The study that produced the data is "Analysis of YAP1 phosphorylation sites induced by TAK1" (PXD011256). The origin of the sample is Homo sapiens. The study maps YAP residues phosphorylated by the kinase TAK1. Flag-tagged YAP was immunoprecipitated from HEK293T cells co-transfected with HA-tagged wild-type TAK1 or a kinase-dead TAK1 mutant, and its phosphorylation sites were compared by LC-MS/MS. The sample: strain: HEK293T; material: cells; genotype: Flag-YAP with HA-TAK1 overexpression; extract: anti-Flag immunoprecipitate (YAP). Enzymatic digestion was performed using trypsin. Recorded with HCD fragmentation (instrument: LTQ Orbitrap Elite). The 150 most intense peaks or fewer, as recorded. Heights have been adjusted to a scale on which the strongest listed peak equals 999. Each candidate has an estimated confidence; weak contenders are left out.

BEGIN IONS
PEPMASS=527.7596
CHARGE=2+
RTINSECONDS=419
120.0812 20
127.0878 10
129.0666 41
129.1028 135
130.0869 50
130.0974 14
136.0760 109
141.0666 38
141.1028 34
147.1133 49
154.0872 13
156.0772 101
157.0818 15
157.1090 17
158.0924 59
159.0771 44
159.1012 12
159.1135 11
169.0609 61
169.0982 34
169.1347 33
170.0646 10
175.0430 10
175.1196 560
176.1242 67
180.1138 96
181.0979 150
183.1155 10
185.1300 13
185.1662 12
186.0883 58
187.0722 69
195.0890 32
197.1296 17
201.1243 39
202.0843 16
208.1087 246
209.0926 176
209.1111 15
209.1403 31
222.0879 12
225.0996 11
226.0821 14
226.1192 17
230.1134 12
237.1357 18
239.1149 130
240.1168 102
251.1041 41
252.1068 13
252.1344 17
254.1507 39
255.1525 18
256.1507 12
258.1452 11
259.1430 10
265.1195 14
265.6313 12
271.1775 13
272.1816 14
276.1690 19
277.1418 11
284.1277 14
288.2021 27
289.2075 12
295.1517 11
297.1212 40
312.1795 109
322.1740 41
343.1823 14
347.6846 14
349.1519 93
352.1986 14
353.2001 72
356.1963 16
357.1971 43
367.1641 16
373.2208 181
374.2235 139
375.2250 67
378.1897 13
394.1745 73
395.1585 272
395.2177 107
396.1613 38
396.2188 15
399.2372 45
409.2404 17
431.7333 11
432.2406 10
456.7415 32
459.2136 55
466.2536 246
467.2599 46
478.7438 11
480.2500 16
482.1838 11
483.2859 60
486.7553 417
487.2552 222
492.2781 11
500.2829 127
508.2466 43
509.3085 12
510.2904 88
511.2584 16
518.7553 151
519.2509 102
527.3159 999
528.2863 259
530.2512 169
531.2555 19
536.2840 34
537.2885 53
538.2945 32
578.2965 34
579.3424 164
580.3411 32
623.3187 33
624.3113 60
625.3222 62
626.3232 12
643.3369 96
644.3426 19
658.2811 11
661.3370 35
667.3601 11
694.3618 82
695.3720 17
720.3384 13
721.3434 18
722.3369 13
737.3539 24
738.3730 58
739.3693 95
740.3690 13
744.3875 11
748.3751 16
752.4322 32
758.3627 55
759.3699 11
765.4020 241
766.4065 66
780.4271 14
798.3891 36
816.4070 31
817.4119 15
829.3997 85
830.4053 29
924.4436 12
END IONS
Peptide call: QPADLAM(+15.99)HR
Match probability: 99%
Formula: C43H71N15O14S
Backbone bonds with an ion: 7 of 8
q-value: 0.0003
Stretches of unproven order: Q1-P2
Labelled peaks: y1-H2O at 157.1090, y1-NH3 at 158.0924, y1 at 175.1196, y1 iso1 at 176.1242, b2-H2O at 208.1087, b2-NH3 at 209.0926, b2-H2O iso1 at 209.1111, b2 at 226.1192, y4^2 at 265.6313, y2-NH3 at 295.1517, y2 at 312.1795, y5^2 at 322.1740, b4-H2O at 394.1745, b4-NH3 at 395.1585, y3-CH4SO at 395.2177, b4-NH3 iso1 at 396.1613, y3-CH4SO iso1 at 396.2188, y3 at 459.2136, y4-CH4SO at 466.2536, y4-CH4SO iso1 at 467.2599, b5-NH3 at 508.2466, p-H2O^2 at 518.7553, y4 at 530.2512, y4 iso1 at 531.2555, b6-H2O at 578.2965, y5-CH4SO at 579.3424, y5-CH4SO iso1 at 580.3411, y5 at 643.3369, y5 iso1 at 644.3426, y6-CH4SO at 694.3618, y6 at 758.3627, y6 iso1 at 759.3699, y7-CH4SO at 765.4020, y7-CH4SO iso1 at 766.4065, b8-CH4SO at 816.4070, b8-CH4SO iso1 at 817.4119, y7 at 829.3997, y7 iso1 at 830.4053